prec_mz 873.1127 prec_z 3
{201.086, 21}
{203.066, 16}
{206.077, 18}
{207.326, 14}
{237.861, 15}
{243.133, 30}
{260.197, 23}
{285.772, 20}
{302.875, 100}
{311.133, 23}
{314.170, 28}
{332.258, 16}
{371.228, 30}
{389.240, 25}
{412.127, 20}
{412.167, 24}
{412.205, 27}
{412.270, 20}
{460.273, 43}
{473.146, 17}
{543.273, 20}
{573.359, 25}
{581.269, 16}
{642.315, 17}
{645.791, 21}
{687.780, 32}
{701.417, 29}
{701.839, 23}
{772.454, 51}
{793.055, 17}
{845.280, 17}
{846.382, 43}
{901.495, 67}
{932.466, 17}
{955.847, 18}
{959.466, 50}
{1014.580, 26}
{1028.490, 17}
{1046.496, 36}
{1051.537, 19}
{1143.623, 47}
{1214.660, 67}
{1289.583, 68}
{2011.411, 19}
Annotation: 260.20 y(2) +LK, 389.24 y(3) +E, 460.27 y(4) +A, 573.36 y(5) +I, 701.42 y(6) +Q, 772.45 y(7) +A, 901.50 y(8) +Q(deam), 1014.58 y(9) +L, 1143.62 y(10) +E, 1214.66 y(11) +A, 371.23 b(3) +KLE, 543.27 b(5) +GD, 846.38 b(8) +STD, 959.47 b(9) +L, 1046.50 b(10) +S, 581.27 b(11)++ +D, 1289.58 b(12) +Q, 701.84 b(13)++ +I, 1028.49 b(10)-H2O, 201.09 internal AE, 203.07 internal DS, 243.13 internal LE, 314.17 internal IAE
Candidate: KLEGDSTDLSDQIAELQ(deam)AQIAELK selected as M+1
Match confidence: good, 90%
Mods: deamidation on Q17
Molecular formula: C111H186N28O44
Calculated mass: 2615.3178 Da
Explained intensity: 62%
Backbone bonds with an ion: 17 of 23
Source protein: Myosin-9 (Myh9, Q8VDD5)
Position in protein: 1052-1075
Precursor neutral mass: 2616.316 Da (M+1 peak)
Order not fixed by the main ion series: K1-E3, G4-D5, S6-D8, L23-K24

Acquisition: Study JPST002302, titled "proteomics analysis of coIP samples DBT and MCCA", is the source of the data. The sample was sourced from Mus musculus. Digestion: trypsin. The spectra come from Q Exactive, and fragmentation was by HCD.